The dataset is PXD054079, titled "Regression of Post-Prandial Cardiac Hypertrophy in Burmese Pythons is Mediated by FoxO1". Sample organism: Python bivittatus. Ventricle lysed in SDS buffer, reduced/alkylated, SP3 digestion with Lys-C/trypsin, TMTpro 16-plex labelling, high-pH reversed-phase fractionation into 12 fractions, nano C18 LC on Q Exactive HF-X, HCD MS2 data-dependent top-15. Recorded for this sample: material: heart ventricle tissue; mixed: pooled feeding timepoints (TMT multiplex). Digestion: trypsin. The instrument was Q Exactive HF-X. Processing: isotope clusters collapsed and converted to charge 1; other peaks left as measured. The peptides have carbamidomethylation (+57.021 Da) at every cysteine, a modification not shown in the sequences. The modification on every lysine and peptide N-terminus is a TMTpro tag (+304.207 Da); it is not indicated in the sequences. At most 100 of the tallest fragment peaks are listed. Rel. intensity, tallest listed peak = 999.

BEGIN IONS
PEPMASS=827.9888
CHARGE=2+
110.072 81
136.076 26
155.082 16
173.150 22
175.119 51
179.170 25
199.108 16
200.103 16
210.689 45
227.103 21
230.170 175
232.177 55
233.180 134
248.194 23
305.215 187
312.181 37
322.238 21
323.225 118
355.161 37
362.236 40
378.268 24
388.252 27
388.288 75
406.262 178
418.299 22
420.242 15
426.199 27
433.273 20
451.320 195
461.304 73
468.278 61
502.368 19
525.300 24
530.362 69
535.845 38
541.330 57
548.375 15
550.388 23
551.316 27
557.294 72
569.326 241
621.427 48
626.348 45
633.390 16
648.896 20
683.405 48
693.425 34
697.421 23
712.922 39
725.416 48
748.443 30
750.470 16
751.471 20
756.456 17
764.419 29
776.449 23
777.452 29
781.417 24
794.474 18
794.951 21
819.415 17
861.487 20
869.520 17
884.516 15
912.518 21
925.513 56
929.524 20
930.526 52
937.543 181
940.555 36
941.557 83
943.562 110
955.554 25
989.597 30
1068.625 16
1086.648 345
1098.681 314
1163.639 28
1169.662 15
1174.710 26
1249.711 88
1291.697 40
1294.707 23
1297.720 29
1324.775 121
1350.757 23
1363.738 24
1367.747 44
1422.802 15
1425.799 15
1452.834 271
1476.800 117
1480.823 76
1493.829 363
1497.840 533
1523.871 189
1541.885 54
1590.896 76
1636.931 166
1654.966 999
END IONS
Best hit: TYPKPEQAI [confident]
Modified residues: only the fixed ones; Error: +2.6 ppm; Explained intensity: 43%; Cleavages seen: 7 of 8; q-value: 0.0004; Organism: Python bivittatus; Precursor neutral mass: 1653.963 Da; Order not shown by the fragments: P5-E6
Fragment ions:
m/z 136.076: Y immonium
m/z 305.215: whole tag
m/z 355.161: internal-PEQ
m/z 378.268: a1
m/z 406.262: b1
m/z 426.199: internal-PEQA
m/z 541.330: a2
m/z 551.316: b2-H2O
m/z 557.294: y5
m/z 569.326: b2
m/z 693.425: internal-YPK
m/z 756.456: internal-PKPE
m/z 884.516: internal-PKPEQ
m/z 955.554: internal-PKPEQA
m/z 989.597: y6
m/z 1086.648: y7
m/z 1098.681: b4
m/z 1249.711: y8
m/z 1324.775: b6
m/z 1452.834: b7
m/z 1523.871: b8
m/z 1654.966: parent